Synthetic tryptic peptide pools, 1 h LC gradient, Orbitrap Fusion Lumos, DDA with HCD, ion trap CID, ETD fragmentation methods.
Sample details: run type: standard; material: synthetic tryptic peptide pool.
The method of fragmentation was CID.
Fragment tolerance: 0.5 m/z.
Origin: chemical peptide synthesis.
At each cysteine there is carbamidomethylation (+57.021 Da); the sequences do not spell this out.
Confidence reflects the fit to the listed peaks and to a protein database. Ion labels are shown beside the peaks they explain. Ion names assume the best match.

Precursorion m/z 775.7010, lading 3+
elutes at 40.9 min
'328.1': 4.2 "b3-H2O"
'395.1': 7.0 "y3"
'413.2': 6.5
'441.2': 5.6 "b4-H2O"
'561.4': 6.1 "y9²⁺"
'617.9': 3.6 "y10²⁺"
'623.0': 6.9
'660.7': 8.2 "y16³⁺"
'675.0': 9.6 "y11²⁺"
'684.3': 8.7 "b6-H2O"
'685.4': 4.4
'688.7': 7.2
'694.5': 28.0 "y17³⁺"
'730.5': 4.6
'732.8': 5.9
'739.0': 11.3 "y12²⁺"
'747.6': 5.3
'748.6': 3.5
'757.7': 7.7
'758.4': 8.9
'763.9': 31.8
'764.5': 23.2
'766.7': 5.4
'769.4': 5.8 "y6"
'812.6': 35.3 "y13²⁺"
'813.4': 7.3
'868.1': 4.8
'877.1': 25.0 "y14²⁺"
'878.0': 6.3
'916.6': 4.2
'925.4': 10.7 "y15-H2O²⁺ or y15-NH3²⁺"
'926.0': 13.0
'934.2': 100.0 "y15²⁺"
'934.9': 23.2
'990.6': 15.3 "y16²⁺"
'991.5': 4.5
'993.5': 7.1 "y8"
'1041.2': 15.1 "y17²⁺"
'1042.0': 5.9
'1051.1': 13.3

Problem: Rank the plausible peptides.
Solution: EDTINEFQNLKSHMENTFK
ID confidence: 99%